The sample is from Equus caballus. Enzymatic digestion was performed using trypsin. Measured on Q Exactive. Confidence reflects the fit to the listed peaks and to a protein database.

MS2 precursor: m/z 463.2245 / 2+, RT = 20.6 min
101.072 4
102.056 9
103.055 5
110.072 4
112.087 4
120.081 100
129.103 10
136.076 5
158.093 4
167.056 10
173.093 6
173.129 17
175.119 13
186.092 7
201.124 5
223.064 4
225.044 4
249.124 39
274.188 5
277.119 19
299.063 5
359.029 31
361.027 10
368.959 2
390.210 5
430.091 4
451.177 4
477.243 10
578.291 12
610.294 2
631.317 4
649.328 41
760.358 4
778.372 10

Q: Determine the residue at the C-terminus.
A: R, that is, arginine.

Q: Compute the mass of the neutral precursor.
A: In daltons, 924.434, from (m/z − 1.00728) × 2.

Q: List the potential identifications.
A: FEATSSGAR (99%)

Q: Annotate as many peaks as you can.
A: 102.056 imm E | 112.087 imm R-NH3 | 120.081 imm F | 158.093 y1-NH3 | 173.093 internal AT | 175.119 y1 | 249.124 a2 | 277.119 b2 | 390.210 y4 | 477.243 y5 | 578.291 y6 | 631.317 y7-H2O | 649.328 y7 | 760.358 y8-H2O | 778.372 y8

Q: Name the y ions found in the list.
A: y1, y4, y5, y6, y7 and y8.